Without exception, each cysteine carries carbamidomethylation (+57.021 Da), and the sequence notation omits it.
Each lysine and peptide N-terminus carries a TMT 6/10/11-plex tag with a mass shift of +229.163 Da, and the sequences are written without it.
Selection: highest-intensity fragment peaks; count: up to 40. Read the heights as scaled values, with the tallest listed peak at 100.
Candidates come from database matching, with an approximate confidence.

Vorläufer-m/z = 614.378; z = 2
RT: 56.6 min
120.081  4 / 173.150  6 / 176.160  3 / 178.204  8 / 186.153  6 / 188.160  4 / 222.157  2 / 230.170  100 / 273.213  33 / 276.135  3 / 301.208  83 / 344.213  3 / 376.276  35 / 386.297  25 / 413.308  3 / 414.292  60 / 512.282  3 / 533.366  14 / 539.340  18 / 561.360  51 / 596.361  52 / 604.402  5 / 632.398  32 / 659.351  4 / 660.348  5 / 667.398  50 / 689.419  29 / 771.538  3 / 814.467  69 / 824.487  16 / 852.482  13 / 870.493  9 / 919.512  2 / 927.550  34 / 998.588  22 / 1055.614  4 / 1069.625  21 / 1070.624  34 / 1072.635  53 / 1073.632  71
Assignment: AIFAGYK (confidence 99%)
Chemical formula: C54[13C]8H96N10[15N]2O13 | Bonds covered: 6 of 6 | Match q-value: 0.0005 | Protein's organism: Mus musculus | Order not shown by the fragments: none
Annotated peaks: 376.276 (y1); 539.340 (y2); 596.361 (y3); 667.398 (y4); 814.467 (y5); 927.550 (y6); 301.208 (b1); 414.292 (b2); 561.360 (b3); 632.398 (b4); 689.419 (b5); 852.482 (b6); 273.213 (a1); 386.297 (a2); 533.366 (a3); 604.402 (a4); 824.487 (a6); 276.135 (int. FAG); 120.081 (Imm-F); 230.170 (whole tag)

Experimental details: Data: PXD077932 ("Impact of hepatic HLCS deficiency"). The material is from Mus musculus. Sample details: run type: fraction series; material: liver; genotype: Hlcs floxed; time: 24 h fasted; tmt mix: eGFP-injected control and iCre-injected Hlcs liver knockout; fraction: 12. The protease here was trypsin. Acquisition details: instrument Orbitrap Fusion Lumos, fragmentation HCD.